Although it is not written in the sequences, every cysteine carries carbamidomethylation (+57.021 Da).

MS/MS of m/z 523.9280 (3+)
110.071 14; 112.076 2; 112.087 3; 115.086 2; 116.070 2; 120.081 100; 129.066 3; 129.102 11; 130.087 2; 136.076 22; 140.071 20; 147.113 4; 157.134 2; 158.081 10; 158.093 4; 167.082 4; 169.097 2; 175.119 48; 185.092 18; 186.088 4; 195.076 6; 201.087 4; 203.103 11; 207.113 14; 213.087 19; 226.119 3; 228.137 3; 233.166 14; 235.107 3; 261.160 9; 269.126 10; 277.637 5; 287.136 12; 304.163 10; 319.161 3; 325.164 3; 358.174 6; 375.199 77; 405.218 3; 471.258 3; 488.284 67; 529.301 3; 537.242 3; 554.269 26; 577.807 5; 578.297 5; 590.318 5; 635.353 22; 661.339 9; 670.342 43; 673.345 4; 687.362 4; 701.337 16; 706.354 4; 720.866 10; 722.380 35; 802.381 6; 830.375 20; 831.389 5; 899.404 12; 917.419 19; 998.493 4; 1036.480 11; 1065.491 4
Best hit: ETGQRFESFLAER
Chance of being right: 99%
PTMs: none
Chemical formula: C68H104N20O23
Calculated mass: 1568.7583 Da
Matched intensity: 74%
From protein: Putative helicase MOV-10 (Mov10, P23249)
Observed mass: 1568.762 Da
Residues the ladder does not order: G3-Q4, F6-E7
Peaks accounted for: 112.087 (R-NH3 immonium), 120.081 (F immonium), 158.093 (y1-NH3), 175.119 (y1), 186.088 (GQ internal), 201.087 (AE internal), 203.103 (a2), 207.113 (SF-CO internal), 213.087 (b2-H2O), 233.166 (FL-CO internal), 235.107 (SF internal), 261.160 (FL internal), 277.637 (b5-H2O^2), 287.136 (y2-NH3), 304.163 (y2), 358.174 (y3-NH3), 375.199 (y3), 471.258 (y4-NH3), 488.284 (y4), 554.269 (b5-H2O), 577.807 (y9^2), 635.353 (y5), 661.339 (y11-H2O^2), 670.342 (y11^2), 701.337 (b6-H2O), 720.866 (y12^2), 722.380 (y6), 830.375 (b7-H2O), 917.419 (b8-H2O), 998.493 (y8)

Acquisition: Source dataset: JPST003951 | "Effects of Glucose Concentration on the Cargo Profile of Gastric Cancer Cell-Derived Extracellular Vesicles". This sample is of Mus musculus origin. Sample details: strain: GAN-KP gastric cancer cells; material: extracellular vesicles from conditioned medium. Digestion was done with trypsin. Instrument of acquisition: Q Exactive.